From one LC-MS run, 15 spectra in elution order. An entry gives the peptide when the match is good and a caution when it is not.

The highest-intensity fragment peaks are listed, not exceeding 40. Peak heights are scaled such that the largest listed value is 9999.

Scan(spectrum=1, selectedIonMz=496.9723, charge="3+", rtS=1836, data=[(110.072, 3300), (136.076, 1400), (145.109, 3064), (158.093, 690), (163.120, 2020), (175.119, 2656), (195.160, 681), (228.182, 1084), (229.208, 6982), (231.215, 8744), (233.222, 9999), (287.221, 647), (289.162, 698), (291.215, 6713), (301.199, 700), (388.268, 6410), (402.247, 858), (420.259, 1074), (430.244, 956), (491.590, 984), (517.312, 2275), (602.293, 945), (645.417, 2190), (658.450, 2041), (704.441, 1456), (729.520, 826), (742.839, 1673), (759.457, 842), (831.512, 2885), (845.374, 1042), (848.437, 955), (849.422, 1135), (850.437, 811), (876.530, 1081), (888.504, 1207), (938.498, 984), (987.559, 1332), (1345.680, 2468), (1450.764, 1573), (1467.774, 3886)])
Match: (itraq4)-K(itraq4)FGTHQLPK(itraq4) via the M+1 peak (50%)
Fragment annotation: 110.072 immonium H, 145.109 whole tag, 291.215 y1, 388.268 y2, 704.441 b4-18, 987.559 b6

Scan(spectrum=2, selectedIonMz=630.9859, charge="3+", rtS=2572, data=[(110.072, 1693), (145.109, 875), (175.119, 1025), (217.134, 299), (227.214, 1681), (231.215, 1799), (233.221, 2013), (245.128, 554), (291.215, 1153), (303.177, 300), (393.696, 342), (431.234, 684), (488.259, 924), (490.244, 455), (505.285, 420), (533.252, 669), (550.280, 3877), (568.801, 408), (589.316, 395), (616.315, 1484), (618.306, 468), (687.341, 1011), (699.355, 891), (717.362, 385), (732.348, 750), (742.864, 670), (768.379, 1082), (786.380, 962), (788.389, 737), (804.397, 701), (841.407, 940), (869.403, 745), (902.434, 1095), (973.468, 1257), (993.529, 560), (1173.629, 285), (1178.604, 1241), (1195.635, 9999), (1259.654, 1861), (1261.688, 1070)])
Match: (itraq4)-ASQGQTSLANTHPFMR via the M+1 peak (99%)
Chemical formula: C77[13C]3H128N25[15N]O25S
Monoisotopic mass: 1888.9336 Da
Bonds covered: 12 of 15
Fragment annotation: 110.072 immonium H, 145.109 whole tag, 175.119 y1, 303.177 b2, 431.234 b3, 488.259 b4, 533.252 y4-17, 550.280 y4, 616.315 b5, 687.341 y5, 699.355 b6-18, 717.362 b6, 786.380 b7-18, 788.389 y6, 804.397 b7, 902.434 y7, 973.468 y8

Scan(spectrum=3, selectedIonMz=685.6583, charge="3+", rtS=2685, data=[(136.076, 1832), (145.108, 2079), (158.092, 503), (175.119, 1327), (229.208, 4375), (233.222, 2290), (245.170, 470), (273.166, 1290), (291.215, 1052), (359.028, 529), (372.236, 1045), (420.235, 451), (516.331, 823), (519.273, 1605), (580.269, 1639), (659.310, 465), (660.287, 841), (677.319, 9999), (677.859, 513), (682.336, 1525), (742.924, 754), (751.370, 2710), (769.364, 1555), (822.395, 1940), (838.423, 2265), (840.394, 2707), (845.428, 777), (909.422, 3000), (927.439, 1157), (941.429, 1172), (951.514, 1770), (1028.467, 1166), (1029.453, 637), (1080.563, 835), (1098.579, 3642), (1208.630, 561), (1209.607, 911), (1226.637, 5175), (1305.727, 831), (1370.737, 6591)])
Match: (itraq4)-VQM(ox)YSASVSTYPGSSSSR via the M+1 peak (99%)
Chemical formula: C83[13C]3H136N23[15N]O32S
Monoisotopic mass: 2052.9544 Da
Bonds covered: 11 of 17
Fragment annotation: 136.076 immonium Y, 145.108 whole tag, 158.092 y1-17, 175.119 y1, 372.236 b2, 519.273 b3, 580.269 y6, 659.310 y7-18, 660.287 y7-17, 677.319 y7, 682.336 b4, 769.364 b5, 822.395 b6-18, 840.394 b6, 909.422 b7-18, 927.439 b7, 941.429 y9, 1028.467 y10

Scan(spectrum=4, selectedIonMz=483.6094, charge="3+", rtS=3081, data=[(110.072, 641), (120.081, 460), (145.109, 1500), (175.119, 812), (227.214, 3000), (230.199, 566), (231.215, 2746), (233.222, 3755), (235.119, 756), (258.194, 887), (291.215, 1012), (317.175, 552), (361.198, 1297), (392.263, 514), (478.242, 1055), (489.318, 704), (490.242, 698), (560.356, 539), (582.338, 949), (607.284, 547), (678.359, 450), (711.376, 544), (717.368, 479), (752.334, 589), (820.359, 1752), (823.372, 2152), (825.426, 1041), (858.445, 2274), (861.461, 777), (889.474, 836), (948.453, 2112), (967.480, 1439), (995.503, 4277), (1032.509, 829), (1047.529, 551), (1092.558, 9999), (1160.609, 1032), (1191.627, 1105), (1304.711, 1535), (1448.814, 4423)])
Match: (itraq4)-LVPHFEAPTK(itraq4) + a sodium ion in place of a proton (+21.982 Da) (site open) (90%)
Fragment annotation: 110.072 immonium H, 120.081 immonium F, 145.109 whole tag, 230.199 a1, 258.194 b1, 291.215 y1, 392.263 y2, 489.318 y3, 560.356 y4, 711.376 y5, 858.445 y6, 889.474 b6, 995.503 y7, 1092.558 y8, 1191.627 y9, 1448.814 prec

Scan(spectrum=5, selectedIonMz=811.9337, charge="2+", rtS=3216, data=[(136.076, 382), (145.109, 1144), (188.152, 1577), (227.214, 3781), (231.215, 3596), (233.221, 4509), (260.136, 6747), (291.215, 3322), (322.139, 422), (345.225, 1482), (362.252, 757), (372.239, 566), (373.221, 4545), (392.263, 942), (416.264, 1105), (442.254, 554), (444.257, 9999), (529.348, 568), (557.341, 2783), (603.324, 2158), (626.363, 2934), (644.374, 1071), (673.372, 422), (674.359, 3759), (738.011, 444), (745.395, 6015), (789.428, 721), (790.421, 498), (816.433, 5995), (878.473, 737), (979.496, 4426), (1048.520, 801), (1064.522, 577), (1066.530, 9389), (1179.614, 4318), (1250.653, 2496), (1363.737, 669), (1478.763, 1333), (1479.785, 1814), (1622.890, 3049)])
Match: (itraq4)-DIALSYAAAN(-nh3)GGTK(itraq4) (70%)
Fragment annotation: 136.076 immonium Y, 145.109 whole tag, 260.136 b1, 291.215 y1, 322.139 internal SYA, 345.225 a2, 373.221 b2, 392.263 y2, 416.264 a3, 444.257 b3, 529.348 a4, 557.341 b4, 603.324 y5, 626.363 b5-18, 644.374 b5, 673.372 y13-18(2+), 674.359 y6, 745.395 y7, 789.428 b6-18, 816.433 y8, 878.473 b7, 979.496 y9, 1048.520 y10-18, 1066.530 y10, 1179.614 y11, 1250.653 y12, 1363.737 y13

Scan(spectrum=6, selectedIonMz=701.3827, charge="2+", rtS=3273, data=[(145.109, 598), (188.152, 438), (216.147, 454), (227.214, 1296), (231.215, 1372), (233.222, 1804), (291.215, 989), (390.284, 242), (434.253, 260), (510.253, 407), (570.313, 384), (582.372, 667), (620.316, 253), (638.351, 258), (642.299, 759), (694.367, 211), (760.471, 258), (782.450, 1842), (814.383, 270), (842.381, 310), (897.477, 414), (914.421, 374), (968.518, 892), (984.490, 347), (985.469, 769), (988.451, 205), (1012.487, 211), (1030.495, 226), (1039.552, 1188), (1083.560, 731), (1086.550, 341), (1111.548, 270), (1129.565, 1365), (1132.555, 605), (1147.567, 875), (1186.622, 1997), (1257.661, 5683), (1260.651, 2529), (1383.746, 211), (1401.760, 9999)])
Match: (itraq4)-AFAADAEAVVK(itraq4) + a sodium ion in place of a proton (+21.982 Da) (site open) (90%)
Fragment annotation: 145.109 whole tag, 188.152 a1, 216.147 b1, 291.215 y1, 390.284 y2, 434.253 b3, 620.316 b5, 782.450 y6, 814.383 a7, 842.381 b7, 897.477 y7, 968.518 y8, 984.490 a9, 1012.487 b9, 1039.552 y9, 1083.560 a10, 1111.548 b10, 1186.622 y10, 1401.760 prec

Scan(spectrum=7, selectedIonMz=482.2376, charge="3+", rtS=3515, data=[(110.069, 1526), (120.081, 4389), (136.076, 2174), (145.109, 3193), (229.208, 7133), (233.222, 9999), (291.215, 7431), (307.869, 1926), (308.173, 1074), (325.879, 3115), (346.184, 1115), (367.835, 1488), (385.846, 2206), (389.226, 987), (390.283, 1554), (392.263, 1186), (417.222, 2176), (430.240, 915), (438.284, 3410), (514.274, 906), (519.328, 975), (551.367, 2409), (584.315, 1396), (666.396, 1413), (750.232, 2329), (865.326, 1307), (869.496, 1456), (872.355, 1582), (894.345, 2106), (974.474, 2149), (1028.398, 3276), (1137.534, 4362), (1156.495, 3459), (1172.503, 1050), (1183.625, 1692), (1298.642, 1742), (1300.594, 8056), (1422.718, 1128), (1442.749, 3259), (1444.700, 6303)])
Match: (itraq4)-YYGNDDIFK(itraq4) with a sodium ion in place of a proton (+21.982 Da) (unlocalised) (90%)
Fragment annotation: 120.081 immonium F, 136.076 immonium Y, 145.109 whole tag, 291.215 y1, 308.173 b1, 438.284 y2, 551.367 y3, 894.345 b6, 974.474 y7, 1137.534 y8, 1444.700 prec

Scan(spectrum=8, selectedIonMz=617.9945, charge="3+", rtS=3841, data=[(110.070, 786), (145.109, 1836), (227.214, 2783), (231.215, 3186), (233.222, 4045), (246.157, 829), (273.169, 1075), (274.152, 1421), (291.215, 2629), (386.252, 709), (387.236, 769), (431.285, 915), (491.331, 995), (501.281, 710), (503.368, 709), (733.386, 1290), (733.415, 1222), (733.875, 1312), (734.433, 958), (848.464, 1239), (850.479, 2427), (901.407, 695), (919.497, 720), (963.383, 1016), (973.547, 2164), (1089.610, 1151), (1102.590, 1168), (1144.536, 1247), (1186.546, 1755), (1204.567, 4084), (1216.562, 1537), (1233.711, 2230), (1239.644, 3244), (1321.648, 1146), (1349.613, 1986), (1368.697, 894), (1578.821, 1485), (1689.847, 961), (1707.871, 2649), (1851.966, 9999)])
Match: (itraq4)-ELPEHEYLGDLVK(itraq4) plus a sodium ion in place of a proton (+21.982 Da), site not determined (90%)
Fragment annotation: 110.070 immonium H, 145.109 whole tag, 246.157 a1, 274.152 b1, 291.215 y1, 387.236 b2, 503.368 y3, 973.547 y7, 1102.590 y8, 1239.644 y9, 1349.613 b10, 1368.697 y10, 1578.821 y12, 1851.966 prec

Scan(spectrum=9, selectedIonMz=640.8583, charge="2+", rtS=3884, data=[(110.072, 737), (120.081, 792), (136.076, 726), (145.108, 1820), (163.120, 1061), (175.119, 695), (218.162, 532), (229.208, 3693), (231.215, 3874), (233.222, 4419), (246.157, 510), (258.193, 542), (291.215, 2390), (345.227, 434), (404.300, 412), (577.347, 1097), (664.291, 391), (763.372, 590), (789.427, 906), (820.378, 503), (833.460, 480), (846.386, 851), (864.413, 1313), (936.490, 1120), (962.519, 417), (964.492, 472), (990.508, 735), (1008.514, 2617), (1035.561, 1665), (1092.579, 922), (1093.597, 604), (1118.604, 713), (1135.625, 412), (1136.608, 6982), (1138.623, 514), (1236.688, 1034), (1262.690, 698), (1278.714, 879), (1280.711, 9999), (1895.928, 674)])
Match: (itraq4)-TVFYALEK(itraq4) plus a sodium ion in place of a proton (+21.982 Da), site not determined (90%)
Fragment annotation: 120.081 immonium F, 136.076 immonium Y, 145.108 whole tag, 218.162 a1, 246.157 b1, 291.215 y1, 345.227 b2, 789.427 y5, 936.490 y6, 990.508 b7, 1035.561 y7, 1280.711 prec

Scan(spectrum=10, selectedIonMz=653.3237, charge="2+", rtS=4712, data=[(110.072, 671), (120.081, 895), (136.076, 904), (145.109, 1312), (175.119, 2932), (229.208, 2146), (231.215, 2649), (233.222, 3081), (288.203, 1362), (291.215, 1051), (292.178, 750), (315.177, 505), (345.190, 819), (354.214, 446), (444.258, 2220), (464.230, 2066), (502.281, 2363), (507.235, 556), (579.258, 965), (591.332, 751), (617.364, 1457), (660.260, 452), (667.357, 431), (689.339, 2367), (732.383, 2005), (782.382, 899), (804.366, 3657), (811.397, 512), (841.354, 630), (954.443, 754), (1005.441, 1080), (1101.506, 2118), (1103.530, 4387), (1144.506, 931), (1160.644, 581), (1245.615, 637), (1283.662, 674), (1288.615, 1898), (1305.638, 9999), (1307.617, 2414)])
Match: (itraq4)-FIFDDMPVR and a sodium ion in place of a proton (+21.982 Da), position not fixed by the fragments (90%)
Fragment annotation: 120.081 immonium F, 145.109 whole tag, 175.119 y1, 292.178 b1, 354.214 y3-17, 502.281 y4, 667.357 b4, 804.366 b5, 1305.638 prec

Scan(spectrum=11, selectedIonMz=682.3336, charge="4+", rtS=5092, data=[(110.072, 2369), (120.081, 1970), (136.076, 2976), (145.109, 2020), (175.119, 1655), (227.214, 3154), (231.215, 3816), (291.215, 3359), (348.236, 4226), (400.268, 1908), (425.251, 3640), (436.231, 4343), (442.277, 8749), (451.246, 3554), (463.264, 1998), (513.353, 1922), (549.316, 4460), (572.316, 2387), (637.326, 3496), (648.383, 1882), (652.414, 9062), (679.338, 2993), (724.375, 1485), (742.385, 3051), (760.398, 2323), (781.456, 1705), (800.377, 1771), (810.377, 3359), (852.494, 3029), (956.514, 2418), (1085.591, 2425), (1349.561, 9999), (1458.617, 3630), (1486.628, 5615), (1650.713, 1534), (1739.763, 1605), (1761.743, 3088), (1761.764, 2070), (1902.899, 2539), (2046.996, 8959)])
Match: (itraq4)-YQIVGC(cam)TMDDHFQIAEPIPGIR with a sodium ion in place of a proton (+21.982 Da); the site is not settled (90%)
Fragment annotation: 110.072 immonium H, 120.081 immonium F, 136.076 immonium Y, 145.109 whole tag, 175.119 y1, 425.251 y4-17, 436.231 b2, 442.277 y4, 549.316 b3, 648.383 b4, 652.414 y6, 781.456 y7, 852.494 y8, 1349.561 b10, 1458.617 a11, 1486.628 b11, 1761.743 b13

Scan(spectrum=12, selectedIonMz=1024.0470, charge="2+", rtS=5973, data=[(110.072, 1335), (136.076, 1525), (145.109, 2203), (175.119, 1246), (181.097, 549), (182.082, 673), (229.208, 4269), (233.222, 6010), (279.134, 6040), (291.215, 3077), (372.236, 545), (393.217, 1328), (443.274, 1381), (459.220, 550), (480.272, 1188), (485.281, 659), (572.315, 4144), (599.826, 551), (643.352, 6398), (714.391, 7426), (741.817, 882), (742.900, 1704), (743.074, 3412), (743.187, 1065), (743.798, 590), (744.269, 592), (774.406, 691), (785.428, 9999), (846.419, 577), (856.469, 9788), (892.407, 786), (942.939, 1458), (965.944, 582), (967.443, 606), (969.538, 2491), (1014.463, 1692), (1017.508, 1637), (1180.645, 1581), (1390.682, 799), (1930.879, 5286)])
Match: (itraq4)-LNAEAAAALQTAGITVEPY (99%)
Chemical formula: C88[13C]3H147N22[15N]O30
Monoisotopic mass: 2046.0755 Da
Mass error: +1.9 ppm
Bonds covered: 9 of 18
Fragment annotation: 136.076 immonium Y, 145.109 whole tag, 182.082 y1, 279.134 y2, 372.236 b2, 443.274 b3, 572.315 b4, 643.352 b5, 714.391 b6, 785.428 b7, 856.469 b8, 1180.645 b11-18

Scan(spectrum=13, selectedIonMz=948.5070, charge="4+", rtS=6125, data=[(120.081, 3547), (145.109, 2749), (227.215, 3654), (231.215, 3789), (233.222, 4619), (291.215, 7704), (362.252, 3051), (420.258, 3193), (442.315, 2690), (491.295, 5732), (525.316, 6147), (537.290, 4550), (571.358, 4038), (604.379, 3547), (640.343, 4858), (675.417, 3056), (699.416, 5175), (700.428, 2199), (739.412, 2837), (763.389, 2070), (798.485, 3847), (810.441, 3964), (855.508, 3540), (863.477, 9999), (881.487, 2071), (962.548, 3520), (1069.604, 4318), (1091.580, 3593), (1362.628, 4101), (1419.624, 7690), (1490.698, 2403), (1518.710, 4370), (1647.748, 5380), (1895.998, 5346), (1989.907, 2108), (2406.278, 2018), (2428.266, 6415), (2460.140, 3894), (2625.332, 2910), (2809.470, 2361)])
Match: (itraq4)-LLAEQVGVDFFPSDTNQK(itraq4)PVEIATAAVDYAK(itraq4) with a sodium ion in place of a proton (+21.982 Da) (unlocalised) (90%)
Fragment annotation: 120.081 immonium F, 145.109 whole tag, 291.215 y1, 362.252 y2, 442.315 b3, 525.316 y3, 571.358 b4, 640.343 y4, 699.416 b5, 739.412 y5, 798.485 b6, 855.508 b7, 863.477 y7-18, 881.487 y7, 1069.604 b9, 1895.998 prec(2+), 2428.266 y20, 2625.332 b21, 2809.470 b23

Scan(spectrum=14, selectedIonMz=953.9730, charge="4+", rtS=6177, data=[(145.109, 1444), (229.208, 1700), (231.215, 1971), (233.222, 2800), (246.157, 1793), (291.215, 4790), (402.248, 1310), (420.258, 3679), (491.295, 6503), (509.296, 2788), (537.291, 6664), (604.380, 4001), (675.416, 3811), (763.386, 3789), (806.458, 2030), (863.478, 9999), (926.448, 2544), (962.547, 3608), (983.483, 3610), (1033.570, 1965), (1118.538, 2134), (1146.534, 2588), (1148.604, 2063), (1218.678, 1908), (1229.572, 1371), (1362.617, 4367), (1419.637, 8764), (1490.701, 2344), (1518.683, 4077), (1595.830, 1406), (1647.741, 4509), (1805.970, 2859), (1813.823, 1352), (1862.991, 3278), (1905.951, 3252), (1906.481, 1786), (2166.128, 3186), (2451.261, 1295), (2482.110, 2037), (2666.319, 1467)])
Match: no peptide assigned

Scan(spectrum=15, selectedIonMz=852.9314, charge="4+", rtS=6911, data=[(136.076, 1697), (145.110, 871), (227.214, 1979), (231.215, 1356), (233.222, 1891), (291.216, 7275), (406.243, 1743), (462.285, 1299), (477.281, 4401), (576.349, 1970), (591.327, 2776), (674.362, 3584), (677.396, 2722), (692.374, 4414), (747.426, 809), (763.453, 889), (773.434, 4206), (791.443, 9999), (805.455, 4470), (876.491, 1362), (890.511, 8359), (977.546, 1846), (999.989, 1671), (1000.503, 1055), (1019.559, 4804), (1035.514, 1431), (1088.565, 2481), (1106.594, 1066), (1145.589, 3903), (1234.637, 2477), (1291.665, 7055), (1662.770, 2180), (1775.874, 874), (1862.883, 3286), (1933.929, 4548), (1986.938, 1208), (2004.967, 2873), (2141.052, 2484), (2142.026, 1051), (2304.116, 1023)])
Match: (itraq4)-LGFETVVESGAGLAASLDDAAYQTAGATVADK(itraq4) + a sodium ion in place of a proton (+21.982 Da) (site open) (90%)
Fragment annotation: 136.076 immonium Y, 145.110 whole tag, 291.216 y1, 406.243 y2, 462.285 b3, 477.281 y3, 576.349 y4, 591.327 b4, 674.362 b5-18, 677.396 y5, 692.374 b5, 763.453 a6, 773.434 b6-18, 791.443 b6, 805.455 y7, 876.491 y8, 890.511 b7, 977.546 y9, 1019.559 b8, 1106.594 b9, 1145.589 b10-18, 1234.637 b11, 1291.665 b12, 1662.770 y15, 1775.874 y16, 1862.883 y17, 1933.929 y18, 1986.938 y19-18, 2004.967 y19, 2141.052 b21, 2304.116 b22

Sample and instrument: The sample under study is from Neisseria gonorrhoeae. The sample: material: cells; medium: GC agar; time: 20 h growth; extract: whole-cell lysate, tryptic peptides; itraq channels: reference strain ATCC 49226 (114) and three cephalosporin-resistant clinical isolates (115, 116, 117). Protein cleavage by trypsin. These spectra were measured on Q Exactive.